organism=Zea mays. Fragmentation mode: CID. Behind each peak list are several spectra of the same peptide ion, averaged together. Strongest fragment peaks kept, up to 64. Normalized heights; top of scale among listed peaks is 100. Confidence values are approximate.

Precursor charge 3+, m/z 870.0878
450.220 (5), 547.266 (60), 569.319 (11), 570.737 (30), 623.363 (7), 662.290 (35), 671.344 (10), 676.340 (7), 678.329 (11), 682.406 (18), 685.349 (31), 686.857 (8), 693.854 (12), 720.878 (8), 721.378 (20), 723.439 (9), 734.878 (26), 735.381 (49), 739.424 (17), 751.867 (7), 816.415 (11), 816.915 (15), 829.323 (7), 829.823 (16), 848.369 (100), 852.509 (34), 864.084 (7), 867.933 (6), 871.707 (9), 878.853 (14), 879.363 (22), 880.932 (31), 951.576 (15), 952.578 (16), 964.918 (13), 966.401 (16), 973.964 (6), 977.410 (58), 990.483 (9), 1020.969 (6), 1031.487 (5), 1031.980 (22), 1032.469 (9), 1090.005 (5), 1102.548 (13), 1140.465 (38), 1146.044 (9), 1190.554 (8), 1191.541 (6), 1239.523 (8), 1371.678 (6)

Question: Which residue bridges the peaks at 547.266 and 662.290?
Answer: Taking the difference yields 115.024, in agreement with aspartate (D), residue mass 115.027.

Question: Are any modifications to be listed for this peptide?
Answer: Yes. Modification(s): deamidation on N10.

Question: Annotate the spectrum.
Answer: [(450.22, "y4"), (547.27, "y5 +P"), (662.29, "y6 +D"), (848.37, "y7 +W"), (977.41, "y8 +E"), (1140.47, "y9 +Y"), (570.74, "y9^2+"), (1239.52, "y10 +V"), (829.32, "y14^2+"), (878.85, "y15^2+ +V"), (569.32, "b5"), (682.41, "b6 +I"), (739.42, "b7 +G"), (852.51, "b8 +I"), (951.58, "b9 +V"), (685.35, "b13^2+"), (734.88, "b14^2+ +V"), (816.42, "b15^2+ +Y"), (880.93, "b16^2+ +E"), (973.96, "b17^2+ +W"), (1031.49, "b18^2+ +D"), (676.34, "b13-H2O^2+"), (864.08, "precursor-H2O^3+"), (623.36, "internal-PLEIGI"), (816.92, "b15^2+ M+1"), (879.36, "y15^2+ M+1"), (952.58, "b9 M+1")]

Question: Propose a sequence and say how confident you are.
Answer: TKPLEIGIVN[+0.9840]GMDVYEWDPSTDK (99%)